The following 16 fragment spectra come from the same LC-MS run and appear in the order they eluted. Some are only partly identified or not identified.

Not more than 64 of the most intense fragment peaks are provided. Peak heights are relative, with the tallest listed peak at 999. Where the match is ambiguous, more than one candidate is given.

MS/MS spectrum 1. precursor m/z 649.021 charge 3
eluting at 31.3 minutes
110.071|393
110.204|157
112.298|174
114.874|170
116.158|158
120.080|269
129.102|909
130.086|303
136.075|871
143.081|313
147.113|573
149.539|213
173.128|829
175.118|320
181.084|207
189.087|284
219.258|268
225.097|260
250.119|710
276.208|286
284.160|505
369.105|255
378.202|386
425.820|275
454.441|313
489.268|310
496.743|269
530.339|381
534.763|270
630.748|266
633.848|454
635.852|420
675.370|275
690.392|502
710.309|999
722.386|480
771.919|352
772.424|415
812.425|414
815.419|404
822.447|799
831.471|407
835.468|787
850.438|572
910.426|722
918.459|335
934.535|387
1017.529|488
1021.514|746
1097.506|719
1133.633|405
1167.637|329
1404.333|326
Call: RSTITYLVQAHSVN(+0.98)GAVK, 85%
Modified residues: deamidation on N14
Order taken from the database: R1-Y6, Q9-A10, S12-V13, N14-A16
Peak identities: 129.102 (y1-H2O), 136.075 (Y immonium), 835.468 (b7), 147.113 (y1), 850.438 (b16^2), 722.386 (b6), 635.852 (b11^2), 812.425 (y8), 1133.633 (b10), 110.071 (H immonium), 934.535 (b8), 378.202 (internal ITY), 489.268 (y5), 130.086 (y1-NH3), 675.370 (y7)

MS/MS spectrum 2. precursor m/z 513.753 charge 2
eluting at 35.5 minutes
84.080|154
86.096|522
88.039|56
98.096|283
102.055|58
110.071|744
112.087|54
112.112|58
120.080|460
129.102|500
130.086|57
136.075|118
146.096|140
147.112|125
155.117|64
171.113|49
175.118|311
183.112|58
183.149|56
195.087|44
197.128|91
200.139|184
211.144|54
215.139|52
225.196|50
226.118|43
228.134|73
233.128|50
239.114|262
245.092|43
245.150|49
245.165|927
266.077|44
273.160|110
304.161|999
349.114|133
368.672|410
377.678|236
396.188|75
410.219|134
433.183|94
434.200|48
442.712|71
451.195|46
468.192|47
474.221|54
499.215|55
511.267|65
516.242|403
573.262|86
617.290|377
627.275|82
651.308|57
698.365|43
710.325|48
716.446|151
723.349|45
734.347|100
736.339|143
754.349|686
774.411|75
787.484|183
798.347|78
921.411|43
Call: (+26.02)-FVHTPDER, 70%
Peak identities: 304.161 (y2), 245.165 (a2), 110.071 (H immonium), 754.349 (y6), 120.080 (F immonium), 368.672 (y6-H2O^2), 516.242 (y4), 617.290 (y5), 175.118 (y1), 239.114 (internal HT), 377.678 (y6^2), 736.339 (y6-H2O), 146.096 (a1), 410.219 (b3), 273.160 (b2), 511.267 (b4), 102.055 (E immonium), 88.039 (D immonium), 499.215 (y4-NH3), 112.087 (R-NH3 immonium), 451.195 (internal HTPD), 723.349 (b6)

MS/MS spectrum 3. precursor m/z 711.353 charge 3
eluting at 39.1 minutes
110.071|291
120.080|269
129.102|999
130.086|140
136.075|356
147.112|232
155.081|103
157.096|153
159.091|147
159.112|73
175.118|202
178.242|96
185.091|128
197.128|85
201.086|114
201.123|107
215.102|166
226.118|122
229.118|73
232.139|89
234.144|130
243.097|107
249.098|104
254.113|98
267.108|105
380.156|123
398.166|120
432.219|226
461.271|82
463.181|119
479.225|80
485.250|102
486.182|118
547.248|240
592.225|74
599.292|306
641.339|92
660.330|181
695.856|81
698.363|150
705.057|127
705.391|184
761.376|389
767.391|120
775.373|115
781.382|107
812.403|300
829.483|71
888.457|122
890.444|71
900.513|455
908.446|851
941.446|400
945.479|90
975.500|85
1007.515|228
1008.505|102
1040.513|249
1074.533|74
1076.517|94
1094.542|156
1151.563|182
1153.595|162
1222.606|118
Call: (+26.02)-ESNELHDKLVENVNYFR, 85%
Modified residues: an acetaldehyde adduct on the N-terminus
Order taken from the database: E1-S2, L5-K8, Y15-F16
Peak identities: 941.446 (y7), 136.075 (Y immonium), 599.292 (y4), 812.403 (y6), 110.071 (H immonium), 120.080 (F immonium), 1040.513 (y8), 175.118 (y1), 215.102 (a2), 1153.595 (y9), 698.363 (y5), 888.457 (y14^2), 486.182 (b4), 243.097 (b2), 485.250 (y3), 945.479 (y15^2)

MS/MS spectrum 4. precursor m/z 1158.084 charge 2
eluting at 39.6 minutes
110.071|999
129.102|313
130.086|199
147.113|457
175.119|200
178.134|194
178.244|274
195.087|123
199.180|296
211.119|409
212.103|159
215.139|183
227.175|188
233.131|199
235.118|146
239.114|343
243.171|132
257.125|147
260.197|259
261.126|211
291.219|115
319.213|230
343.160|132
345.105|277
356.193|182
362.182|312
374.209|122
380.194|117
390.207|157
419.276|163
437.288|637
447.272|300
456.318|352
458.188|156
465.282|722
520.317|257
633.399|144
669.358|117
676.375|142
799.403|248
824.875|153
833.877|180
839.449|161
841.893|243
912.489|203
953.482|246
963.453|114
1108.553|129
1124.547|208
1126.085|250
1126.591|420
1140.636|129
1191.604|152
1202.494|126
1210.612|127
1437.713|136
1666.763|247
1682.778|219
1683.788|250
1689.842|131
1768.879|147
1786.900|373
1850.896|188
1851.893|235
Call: IITHP(+15.99)NFNGNTLDNDIM(+15.99)LIK, 30%
Peak identities: 110.071 (H immonium), 465.282 (b4), 437.288 (a4), 147.113 (y1), 1126.591 (p-CH4SO^2 isotope), 1786.900 (y16-CH4SO), 456.318 (y4-CH4SO), 129.102 (y1-H2O), 447.272 (b4-H2O), 199.180 (a2), 345.105 (internal DND), 260.197 (y2), 520.317 (y4), 1126.085 (p-CH4SO^2), 1683.788 (b15 isotope), 953.482 (b8), 841.893 (b15^2), 1851.893 (y16 isotope), 1682.778 (b15), 1124.547 (b10), 130.086 (y1-NH3), 1850.896 (y16), 227.175 (b2), 839.449 (b7), 458.188 (internal LDND), 633.399 (y5), 243.171 (y2-NH3), 343.160 (internal LDN), 374.209 (internal IM(+15.99)L)

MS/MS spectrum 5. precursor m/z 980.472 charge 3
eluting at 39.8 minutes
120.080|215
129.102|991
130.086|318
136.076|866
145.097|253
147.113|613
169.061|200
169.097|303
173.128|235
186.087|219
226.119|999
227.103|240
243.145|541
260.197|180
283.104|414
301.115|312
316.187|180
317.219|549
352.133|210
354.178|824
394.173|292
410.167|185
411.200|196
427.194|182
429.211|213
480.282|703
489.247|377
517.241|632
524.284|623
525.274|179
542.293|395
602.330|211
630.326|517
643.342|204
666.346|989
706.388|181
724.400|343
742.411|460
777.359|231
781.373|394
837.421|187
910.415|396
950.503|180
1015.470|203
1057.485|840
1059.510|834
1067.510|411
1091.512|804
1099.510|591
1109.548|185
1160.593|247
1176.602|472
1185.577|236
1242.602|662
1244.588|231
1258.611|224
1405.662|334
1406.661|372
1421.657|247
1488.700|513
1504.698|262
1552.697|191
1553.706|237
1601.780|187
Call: EGNKITVPAGQYIM(+31.99)YGKFEDGEYGIK, 85%
Modified residues: dioxidation on M14
Order taken from the database: E1-N3, P8-A9, G10-M14, G21-E22
Peak identities: 226.119 (internal PAG), 129.102 (y1-H2O), 666.346 (y6), 136.076 (Y immonium), 1057.485 (y9), 354.178 (internal PAGQ), 480.282 (y4), 1242.602 (y11), 517.241 (internal PAGQY), 524.284 (b5-H2O), 147.113 (y1), 1099.510 (y19^2), 317.219 (y3), 243.145 (internal NK), 630.326 (internal PAGQYI), 742.411 (b7), 283.104 (b3-H2O), 910.415 (y8), 542.293 (b5), 781.373 (y7), 1406.661 (y12 isotope), 724.400 (b7-H2O), 1405.662 (y12), 130.086 (y1-NH3), 301.115 (b3), 169.097 (internal PA), 1185.577 (y10), 186.087 (internal GQ), 120.080 (F immonium), 429.211 (b4), 643.342 (b6), 1015.470 (y17^2), 169.061 (b2-H2O), 411.200 (b4-H2O), 260.197 (y2), 950.503 (b10-NH3)

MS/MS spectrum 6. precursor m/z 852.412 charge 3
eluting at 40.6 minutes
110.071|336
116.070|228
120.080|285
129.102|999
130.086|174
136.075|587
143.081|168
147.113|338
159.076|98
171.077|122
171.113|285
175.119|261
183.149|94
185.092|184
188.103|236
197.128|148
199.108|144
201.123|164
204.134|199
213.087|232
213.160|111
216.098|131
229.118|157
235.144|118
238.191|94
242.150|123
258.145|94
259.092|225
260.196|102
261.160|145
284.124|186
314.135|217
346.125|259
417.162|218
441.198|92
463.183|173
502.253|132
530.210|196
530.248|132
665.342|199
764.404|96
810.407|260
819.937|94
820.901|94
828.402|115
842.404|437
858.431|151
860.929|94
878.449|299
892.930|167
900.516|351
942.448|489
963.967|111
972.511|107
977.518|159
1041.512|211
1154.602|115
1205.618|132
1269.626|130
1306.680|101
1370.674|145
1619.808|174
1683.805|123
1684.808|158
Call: unassigned

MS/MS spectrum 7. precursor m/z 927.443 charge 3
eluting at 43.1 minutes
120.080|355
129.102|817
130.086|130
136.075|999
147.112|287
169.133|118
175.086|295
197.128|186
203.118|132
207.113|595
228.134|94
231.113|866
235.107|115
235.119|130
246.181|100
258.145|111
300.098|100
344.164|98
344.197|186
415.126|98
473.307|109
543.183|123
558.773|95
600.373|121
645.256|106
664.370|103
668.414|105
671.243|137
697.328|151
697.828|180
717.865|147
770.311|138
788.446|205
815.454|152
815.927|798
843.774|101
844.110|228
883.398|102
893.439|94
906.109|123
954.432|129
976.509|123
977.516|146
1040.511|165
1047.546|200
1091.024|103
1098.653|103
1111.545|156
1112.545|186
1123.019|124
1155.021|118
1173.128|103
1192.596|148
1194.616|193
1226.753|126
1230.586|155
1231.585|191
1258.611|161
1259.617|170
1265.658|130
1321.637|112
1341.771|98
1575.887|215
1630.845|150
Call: unknown

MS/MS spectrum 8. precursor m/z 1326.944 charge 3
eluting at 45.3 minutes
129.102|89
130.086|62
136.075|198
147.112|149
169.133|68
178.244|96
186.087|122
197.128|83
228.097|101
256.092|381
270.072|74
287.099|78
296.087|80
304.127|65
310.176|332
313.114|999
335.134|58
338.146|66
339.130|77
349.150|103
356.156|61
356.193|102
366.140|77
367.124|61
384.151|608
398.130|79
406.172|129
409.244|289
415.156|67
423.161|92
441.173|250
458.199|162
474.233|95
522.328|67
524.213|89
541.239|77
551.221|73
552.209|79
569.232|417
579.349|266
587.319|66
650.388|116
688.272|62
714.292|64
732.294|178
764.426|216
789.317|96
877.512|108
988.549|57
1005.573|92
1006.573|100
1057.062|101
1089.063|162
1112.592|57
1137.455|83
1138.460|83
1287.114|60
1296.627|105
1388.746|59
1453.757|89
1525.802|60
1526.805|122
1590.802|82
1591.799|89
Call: not identified

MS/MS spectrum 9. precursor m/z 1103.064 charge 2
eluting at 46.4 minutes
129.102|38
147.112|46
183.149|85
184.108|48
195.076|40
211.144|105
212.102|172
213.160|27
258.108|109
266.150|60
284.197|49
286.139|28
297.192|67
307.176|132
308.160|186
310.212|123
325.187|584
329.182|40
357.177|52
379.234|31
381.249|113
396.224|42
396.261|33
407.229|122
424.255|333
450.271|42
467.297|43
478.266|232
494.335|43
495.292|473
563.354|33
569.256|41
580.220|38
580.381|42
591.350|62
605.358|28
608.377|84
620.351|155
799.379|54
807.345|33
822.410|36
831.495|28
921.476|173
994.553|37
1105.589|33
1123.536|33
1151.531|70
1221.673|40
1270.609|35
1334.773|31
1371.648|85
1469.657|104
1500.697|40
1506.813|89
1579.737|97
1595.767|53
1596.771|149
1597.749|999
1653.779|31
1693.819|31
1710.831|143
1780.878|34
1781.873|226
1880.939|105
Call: NPIVALPETFSDVSDRW(+31.99)VK, 85%
Modified residues: dioxidation on W17
Order taken from the database: N1-P2, S11-D12, S14-D15, R16-V18
Peak identities: 1597.749 (y13), 325.187 (b3), 495.292 (b5), 424.255 (b4), 478.266 (b5-NH3), 1781.873 (y15), 308.160 (b3-NH3), 921.476 (y7), 212.102 (b2), 620.351 (y4), 1710.831 (y14), 307.176 (b3-H2O), 310.212 (internal PIV), 407.229 (b4-NH3), 381.249 (internal PIVA), 1880.939 (y16), 211.144 (internal PI), 1579.737 (y13-H2O), 183.149 (internal PI-CO), 1371.648 (y11), 608.377 (b6), 297.192 (a3), 591.350 (b6-NH3), 799.379 (y13^2), 284.197 (internal IVA), 184.108 (a2), 147.112 (y1), 467.297 (a5), 494.335 (internal PIVAL), 580.381 (a6), 195.076 (b2-NH3), 1500.697 (y12), 129.102 (y1-H2O), 822.410 (y6), 1270.609 (y10), 396.261 (a4), 1123.536 (y9), 1693.819 (y14-NH3), 213.160 (internal IV)

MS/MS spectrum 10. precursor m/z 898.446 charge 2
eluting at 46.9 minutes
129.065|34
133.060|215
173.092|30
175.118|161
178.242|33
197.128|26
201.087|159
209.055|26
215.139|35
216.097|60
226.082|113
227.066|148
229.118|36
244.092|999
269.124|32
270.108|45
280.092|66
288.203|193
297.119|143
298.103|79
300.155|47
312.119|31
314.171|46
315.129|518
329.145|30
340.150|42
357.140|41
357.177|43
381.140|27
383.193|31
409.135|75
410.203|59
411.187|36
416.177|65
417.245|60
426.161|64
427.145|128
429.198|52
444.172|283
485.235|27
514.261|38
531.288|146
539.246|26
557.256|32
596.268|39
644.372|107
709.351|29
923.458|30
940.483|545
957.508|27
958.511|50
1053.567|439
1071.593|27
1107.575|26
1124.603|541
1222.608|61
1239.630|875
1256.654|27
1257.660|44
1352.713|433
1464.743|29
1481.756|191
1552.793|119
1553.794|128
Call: DQAEIDALN(-17.03)AQINELR, 45%; alternatively DQAEIDALNAQ(-17.03)INELR, 25%
The doubt is over which residue is modified.
Peak identities, assuming the first: 244.092 (b2), 1239.630 (y11), 940.483 (y8), 1124.603 (y10), 315.129 (b3), 1053.567 (y9), 1352.713 (y12), 444.172 (b4), 288.203 (y2), 1481.756 (y13), 175.118 (y1), 201.087 (internal AE), 227.066 (b2-NH3), 531.288 (y4), 297.119 (b3-H2O), 427.145 (b4-NH3), 1553.794 (y14 isotope), 1552.793 (y14), 226.082 (b2-H2O), 644.372 (y5), 298.103 (b3-NH3), 416.177 (a4), 426.161 (b4-H2O), 1222.608 (y11-NH3), 417.245 (y3), 216.097 (a2), 410.203 (internal LN(-17.03)AQ), 429.198 (internal AEID), 300.155 (internal IDA), 314.171 (internal AEI), 357.177 (internal INE), 514.261 (y4-NH3), 229.118 (internal ID), 557.256 (b5), 923.458 (y8-NH3), 173.092 (internal AE-CO), 329.145 (internal QAE), 1464.743 (y13-NH3), 485.235 (internal QINE), 539.246 (b5-H2O), 1107.575 (y10-NH3)

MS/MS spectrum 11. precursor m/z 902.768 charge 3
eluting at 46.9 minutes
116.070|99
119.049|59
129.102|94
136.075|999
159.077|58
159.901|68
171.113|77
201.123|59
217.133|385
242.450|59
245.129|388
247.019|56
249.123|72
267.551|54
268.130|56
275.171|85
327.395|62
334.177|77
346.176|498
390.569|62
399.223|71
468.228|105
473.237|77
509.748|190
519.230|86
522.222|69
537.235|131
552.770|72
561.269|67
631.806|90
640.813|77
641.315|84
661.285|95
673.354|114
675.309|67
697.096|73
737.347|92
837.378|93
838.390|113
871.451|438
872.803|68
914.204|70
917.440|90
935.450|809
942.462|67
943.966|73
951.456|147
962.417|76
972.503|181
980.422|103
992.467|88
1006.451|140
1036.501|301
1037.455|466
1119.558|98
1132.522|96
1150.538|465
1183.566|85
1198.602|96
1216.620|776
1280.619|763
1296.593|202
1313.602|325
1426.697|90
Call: ASDGKTNYE(+14.02)GLYIPFTPTSIM(+15.99)DGAK, 75%; alternatively ASD(+14.02)GKTNYEGLYIPFTPTSIM(+15.99)DGAK, 10%
The doubt is over which residue is modified.
Peak identities, assuming the first: 136.075 (Y immonium), 935.450 (y9), 1216.620 (y12-CH4SO), 1280.619 (y12), 346.176 (internal PFT), 1037.455 (b10), 1150.538 (b11), 871.451 (y9-CH4SO), 245.129 (internal PF), 217.133 (internal PF-CO), 1313.602 (b12), 1036.501 (y10), 509.748 (y10-H2O^2), 972.503 (y10-CH4SO), 537.235 (y5), 673.354 (y7-CH4SO), 838.390 (y8), 468.228 (y9^2), 980.422 (b9), 1132.522 (b11-H2O), 661.285 (internal PTSIM(+15.99)D), 129.102 (y1-H2O), 837.378 (b8), 737.347 (y7), 631.806 (y12-H2O^2), 917.440 (y9-H2O), 1426.697 (b13), 519.230 (b10^2), 275.171 (y3), 1183.566 (y11), 641.315 (y12^2 isotope), 171.113 (internal GL), 640.813 (y12^2), 473.237 (y5-CH4SO), 334.177 (internal GLY), 962.417 (b9-H2O), 249.123 (internal FT), 399.223 (internal PTSI), 522.222 (internal TNYE(+14.02)), 201.123 (y2-NH3), 159.077 (b2)

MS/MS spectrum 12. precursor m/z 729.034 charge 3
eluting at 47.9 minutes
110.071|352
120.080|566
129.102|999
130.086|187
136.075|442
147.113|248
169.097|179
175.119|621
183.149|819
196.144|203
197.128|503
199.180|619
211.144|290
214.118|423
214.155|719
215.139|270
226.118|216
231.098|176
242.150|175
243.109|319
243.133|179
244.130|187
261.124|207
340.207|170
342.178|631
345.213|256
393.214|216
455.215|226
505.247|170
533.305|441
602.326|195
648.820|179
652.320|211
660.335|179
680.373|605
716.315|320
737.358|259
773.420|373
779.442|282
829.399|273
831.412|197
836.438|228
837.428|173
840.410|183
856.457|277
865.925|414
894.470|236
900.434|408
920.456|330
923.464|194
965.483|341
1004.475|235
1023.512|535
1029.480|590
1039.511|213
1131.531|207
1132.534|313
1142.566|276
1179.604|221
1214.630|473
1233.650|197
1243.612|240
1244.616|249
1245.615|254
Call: VNQIGSLTETLEAIEM(+15.99)AH(+57.02)R, 70%
Peak identities: 342.178 (b3), 175.119 (y1), 1029.480 (y8), 214.118 (b2), 865.925 (y15^2), 900.434 (y7), 110.071 (H immonium), 965.483 (y8-CH4SO), 716.315 (y5), 1142.566 (y9), 829.399 (y6), 737.358 (y12^2), 1245.615 (y10 2nd isotope), 1244.616 (y10 isotope), 1243.612 (y10), 836.438 (y7-CH4SO), 652.320 (y5-CH4SO)

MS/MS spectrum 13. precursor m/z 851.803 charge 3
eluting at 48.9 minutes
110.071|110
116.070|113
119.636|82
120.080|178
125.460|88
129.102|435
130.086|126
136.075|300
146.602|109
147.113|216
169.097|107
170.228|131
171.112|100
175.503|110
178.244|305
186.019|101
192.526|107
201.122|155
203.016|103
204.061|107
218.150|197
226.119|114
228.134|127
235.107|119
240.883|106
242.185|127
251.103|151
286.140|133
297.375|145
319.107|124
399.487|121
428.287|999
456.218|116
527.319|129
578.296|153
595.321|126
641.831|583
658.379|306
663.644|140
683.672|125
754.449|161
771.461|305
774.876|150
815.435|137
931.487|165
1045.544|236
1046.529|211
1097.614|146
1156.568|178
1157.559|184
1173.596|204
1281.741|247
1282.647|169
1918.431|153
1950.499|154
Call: IKEIGVNLE(+14.02)SLAVQNC(+57.02)ISE(+14.02)PLAK, 80%
Peak identities: 428.287 (y4), 129.102 (y1-H2O), 658.379 (y6), 771.461 (y7), 1281.741 (b12), 1045.544 (y9), 147.113 (y1), 1173.596 (y10), 218.150 (y2), 1156.568 (y10-NH3), 931.487 (y8), 754.449 (b7), 201.122 (y2-NH3), 578.296 (y10-H2O^2), 1097.614 (b10), 242.185 (b2), 130.086 (y1-NH3)

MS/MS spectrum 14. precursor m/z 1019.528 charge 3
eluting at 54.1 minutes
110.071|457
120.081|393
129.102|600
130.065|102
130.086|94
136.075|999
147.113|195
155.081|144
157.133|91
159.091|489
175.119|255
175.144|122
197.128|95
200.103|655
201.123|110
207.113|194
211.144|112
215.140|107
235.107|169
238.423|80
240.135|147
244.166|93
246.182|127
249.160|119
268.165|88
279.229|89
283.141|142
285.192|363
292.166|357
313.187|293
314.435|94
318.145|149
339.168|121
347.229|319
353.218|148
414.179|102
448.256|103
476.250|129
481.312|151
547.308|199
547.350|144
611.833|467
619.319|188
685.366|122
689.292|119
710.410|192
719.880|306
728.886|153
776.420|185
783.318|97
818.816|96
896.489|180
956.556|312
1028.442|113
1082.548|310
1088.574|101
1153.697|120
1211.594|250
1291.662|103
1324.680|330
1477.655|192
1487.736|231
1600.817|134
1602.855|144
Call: no confident match

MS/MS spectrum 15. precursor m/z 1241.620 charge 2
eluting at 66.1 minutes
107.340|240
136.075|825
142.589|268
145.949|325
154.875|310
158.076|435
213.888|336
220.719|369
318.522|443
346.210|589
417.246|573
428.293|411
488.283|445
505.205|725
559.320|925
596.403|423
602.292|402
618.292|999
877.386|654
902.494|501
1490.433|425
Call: (+42.01)-AGGYNIQMFSDILQTEIAAAAQK, 40%
Peak identities: 618.292 (b6), 559.320 (y6), 136.075 (Y immonium), 505.205 (b5), 877.386 (b8), 346.210 (y3), 417.246 (y4), 902.494 (y9), 488.283 (y5)

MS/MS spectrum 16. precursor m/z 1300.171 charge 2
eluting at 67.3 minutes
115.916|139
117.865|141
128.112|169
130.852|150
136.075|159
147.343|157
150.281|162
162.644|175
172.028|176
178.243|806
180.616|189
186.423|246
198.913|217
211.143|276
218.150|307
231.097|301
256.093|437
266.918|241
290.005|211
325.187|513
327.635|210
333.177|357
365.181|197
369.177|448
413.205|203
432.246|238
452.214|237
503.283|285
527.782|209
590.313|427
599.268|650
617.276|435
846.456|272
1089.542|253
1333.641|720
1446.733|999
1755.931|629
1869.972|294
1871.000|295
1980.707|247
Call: DASLTEINPLVITE(+14.02)QDE(+14.02)LSAVDAK, 85%
Modified residues: methylation on E14 and methylation on E17
Order taken from the database: D1-E6, P9-V11, T13-E14, Q15-D16, E17-L18, A23-K24
Peak identities: 1446.733 (y13), 1333.641 (y12), 599.268 (b6-H2O), 1755.931 (y16), 325.187 (internal INP), 369.177 (b4-H2O), 256.093 (b3-H2O), 617.276 (b6), 590.313 (y6), 333.177 (y3), 218.150 (y2), 231.097 (internal TE), 1869.972 (y17), 503.283 (y5), 211.143 (internal PL), 846.456 (y8), 1089.542 (y10), 432.246 (y4)

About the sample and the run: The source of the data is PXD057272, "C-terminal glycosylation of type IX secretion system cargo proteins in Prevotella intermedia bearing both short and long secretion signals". organism=Prevotella intermedia ATCC 25611 = DSM 20706. Sample details: strain: ATCC 25611; medium: brain-heart infusion and tryptic soy broth with hemin, vitamin K and cysteine; time: 24 h growth. Peptides were generated by digestion with trypsin. The experiment used Orbitrap Fusion Lumos as its mass spectrometer.